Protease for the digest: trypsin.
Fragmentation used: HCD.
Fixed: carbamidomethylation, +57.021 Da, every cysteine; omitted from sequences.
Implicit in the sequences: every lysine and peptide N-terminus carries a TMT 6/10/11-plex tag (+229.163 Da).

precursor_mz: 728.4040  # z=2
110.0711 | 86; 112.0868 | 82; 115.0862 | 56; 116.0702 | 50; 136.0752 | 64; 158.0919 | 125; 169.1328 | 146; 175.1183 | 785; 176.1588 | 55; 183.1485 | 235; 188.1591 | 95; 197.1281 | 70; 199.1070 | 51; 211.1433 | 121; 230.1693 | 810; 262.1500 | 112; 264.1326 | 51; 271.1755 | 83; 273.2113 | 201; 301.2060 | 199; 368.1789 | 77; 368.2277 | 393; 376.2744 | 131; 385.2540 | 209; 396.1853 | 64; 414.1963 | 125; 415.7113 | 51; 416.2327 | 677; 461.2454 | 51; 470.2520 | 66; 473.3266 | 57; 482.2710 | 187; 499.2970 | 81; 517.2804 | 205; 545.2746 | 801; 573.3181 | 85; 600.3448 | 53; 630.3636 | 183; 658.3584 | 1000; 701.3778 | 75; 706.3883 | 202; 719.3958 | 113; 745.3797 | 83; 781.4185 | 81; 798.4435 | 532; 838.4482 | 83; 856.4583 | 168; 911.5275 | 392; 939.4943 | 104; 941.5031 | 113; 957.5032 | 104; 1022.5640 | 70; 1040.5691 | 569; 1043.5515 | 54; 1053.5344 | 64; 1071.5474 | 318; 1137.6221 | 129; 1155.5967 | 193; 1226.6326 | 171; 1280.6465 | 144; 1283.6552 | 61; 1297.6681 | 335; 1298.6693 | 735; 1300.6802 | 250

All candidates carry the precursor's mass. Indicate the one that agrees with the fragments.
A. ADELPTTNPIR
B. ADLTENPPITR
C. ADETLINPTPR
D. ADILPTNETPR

A
Looking at matched b and y ions, we get 15 for A, 6 for B, 7 for C and 5 for D.

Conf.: 0.99
Fragment annotation: 658.3584 b4 | 230.1693 cleaved tag | 545.2746 b3 | 175.1183 y1 | 416.2327 b2 | 1040.5691 y9 | 798.4435 y7 | 368.2277 y3-NH3 | 911.5275 y8 | 1071.5474 b8 | 183.1485 internal LP-CO | 385.2540 y3 | 517.2804 a3 | 273.2113 a1 | 301.2060 b1 | 1155.5967 y10 | 482.2710 y4-NH3 | 630.3636 a4 | 856.4583 b6 | 414.1963 internal PTTN | 158.0919 y1-NH3 | 211.1433 internal LP | 719.3958 p-H2O²⁺ | 957.5032 b7 | 939.4943 b7-H2O | 838.4482 b6-H2O | 271.1755 y2-NH3 | 112.0868 Imm-R-NH3 | 781.4185 y7-NH3 | 499.2970 y4 | 1022.5640 y9-H2O | 1053.5344 b8-H2O | 1043.5515 a8 | 600.3448 y5 | 199.1070 internal PT